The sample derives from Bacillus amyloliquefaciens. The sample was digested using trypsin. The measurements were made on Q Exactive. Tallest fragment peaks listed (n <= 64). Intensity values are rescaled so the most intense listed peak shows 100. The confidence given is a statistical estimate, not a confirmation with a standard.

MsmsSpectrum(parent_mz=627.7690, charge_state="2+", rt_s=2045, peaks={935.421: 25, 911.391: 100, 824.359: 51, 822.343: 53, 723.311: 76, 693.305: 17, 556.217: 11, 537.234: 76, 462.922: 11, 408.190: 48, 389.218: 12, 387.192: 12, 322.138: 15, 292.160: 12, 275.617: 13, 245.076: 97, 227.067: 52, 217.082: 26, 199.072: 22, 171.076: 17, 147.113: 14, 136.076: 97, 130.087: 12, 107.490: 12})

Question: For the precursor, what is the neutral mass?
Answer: In daltons, 1253.523, from (m/z − 1.00728) × 2.

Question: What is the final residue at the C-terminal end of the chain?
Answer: K = lysine.

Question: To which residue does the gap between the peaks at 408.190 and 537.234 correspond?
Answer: The spacing of 129.044 matches glutamate (E), whose residue mass is 129.043.

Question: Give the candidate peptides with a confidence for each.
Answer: EDVSTWEC[+57.0215]TK [high, 99%]

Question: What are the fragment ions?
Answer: 147.11 is y1 | 408.19 is y3 | 537.23 is y4 | 723.31 is y5 | 824.36 is y6 | 911.39 is y7 | 245.08 is b2 | 130.09 is y1-NH3 | 227.07 is b2-H2O | 217.08 is a2

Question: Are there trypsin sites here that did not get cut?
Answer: Missed cleavages: none.

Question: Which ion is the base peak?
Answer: The ion at m/z 911.391 is y7, corresponding to the last 7 residues (STWECTK), charge 1+.